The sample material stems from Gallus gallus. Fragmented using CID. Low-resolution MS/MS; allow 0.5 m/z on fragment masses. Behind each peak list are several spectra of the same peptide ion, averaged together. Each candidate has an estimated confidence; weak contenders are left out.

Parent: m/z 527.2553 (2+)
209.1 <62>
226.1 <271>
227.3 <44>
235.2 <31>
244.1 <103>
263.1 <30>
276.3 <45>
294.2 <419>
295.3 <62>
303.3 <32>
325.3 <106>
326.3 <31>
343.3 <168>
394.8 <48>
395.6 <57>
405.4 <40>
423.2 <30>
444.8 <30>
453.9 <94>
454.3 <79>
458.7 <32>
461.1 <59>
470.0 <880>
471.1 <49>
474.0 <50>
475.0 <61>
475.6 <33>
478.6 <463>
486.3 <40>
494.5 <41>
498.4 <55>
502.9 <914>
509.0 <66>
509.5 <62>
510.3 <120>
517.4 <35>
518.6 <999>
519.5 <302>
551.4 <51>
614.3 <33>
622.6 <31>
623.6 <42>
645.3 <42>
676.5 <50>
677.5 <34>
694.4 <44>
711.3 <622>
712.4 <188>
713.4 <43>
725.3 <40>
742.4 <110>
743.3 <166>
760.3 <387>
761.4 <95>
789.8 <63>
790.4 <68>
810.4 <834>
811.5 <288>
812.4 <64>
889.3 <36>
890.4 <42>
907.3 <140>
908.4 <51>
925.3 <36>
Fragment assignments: parent-H2O++ at 518.6, y(7)++ at 470.0, y(6) at 810.4, y(5) at 711.3, y(2) at 294.2, b(6) at 760.3, y(6) 13C at 811.5, b(2)-H2O at 226.1, y(5) 13C at 712.4, b(3) at 343.3, b(6)-NH3 at 743.3, b(7) at 907.3, b(6)-H2O at 742.4, b(3)-H2O at 325.3, b(2) at 244.1, b(6) 13C at 761.4, b(7) 13C at 908.4, b(7)-NH3 at 890.4, b(7)-H2O at 889.3, b(5)-NH3 at 614.3, y(3) at 423.2
Matches:
1. DKVC[+57.0215]QEFK: confident, 99%
Calculated mass: 1052.4961 Da; Share of listed intensity explained: 62%; Cleavages seen: 6 of 7; Order not shown by the fragments: C4-Q5